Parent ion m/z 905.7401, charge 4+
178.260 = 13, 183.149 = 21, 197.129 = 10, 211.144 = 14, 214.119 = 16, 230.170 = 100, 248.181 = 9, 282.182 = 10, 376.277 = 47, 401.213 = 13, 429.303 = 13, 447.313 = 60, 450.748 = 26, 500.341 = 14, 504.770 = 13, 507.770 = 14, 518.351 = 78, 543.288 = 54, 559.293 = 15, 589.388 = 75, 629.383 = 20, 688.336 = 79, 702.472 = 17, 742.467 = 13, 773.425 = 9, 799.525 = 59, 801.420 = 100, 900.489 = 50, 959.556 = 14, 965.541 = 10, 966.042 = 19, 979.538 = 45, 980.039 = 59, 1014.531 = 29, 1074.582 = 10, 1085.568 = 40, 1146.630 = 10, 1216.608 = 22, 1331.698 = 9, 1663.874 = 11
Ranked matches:
1. (tmt)-EAEEIVNAMIEAAK(tmt)PVYTQDC(cam)PLAAAK(tmt), 99%
Mods: a TMT 6/10/11-plex tag on the N-terminus, a TMT 6/10/11-plex tag on K14, carbamidomethylation on C21 and a TMT 6/10/11-plex tag on K27 | Chemical formula: C151[13C]12H266N35[15N]3O49S2 | Bond coverage: 16 of 26 | Protein: Alanine--tRNA ligase (Aars1, G3IG23) | Species: Cricetulus griseus | Precursor neutral mass: 3618.931 Da | Stretches of unproven order: E1-E3, I10-K14, P15-Q19
Fragment annotation:
230.170	whole tag
801.420	b5
688.336	b4
518.351	y3
589.388	y4
447.313	y2
980.039	b14++ iso1
799.525	y6
900.489	b6
376.277	y1
979.538	b14++
1085.568	b8
1014.531	b7
1216.608	b9
183.149	internal-PL-CO
629.383	internal-EAAK(tmt)
702.472	y5
214.119	internal-VN
559.293	b3
959.556	y7
500.341	y3-H2O
211.144	internal-PL
429.303	y2-H2O
282.182	internal-PLA
1074.582	y8
197.129	internal-PV
773.425	a5

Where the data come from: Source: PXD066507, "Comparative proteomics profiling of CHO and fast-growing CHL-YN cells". The sample was obtained from Cricetulus griseus. Experimental condition: tmt channels: CHO-K1-IgG cells, CHL-YN-IgG cells, lung tissue (triplicates); fraction: 12. enzyme=trypsin. Mass spectrometer: Orbitrap Fusion Lumos. Fragmentation method: HCD.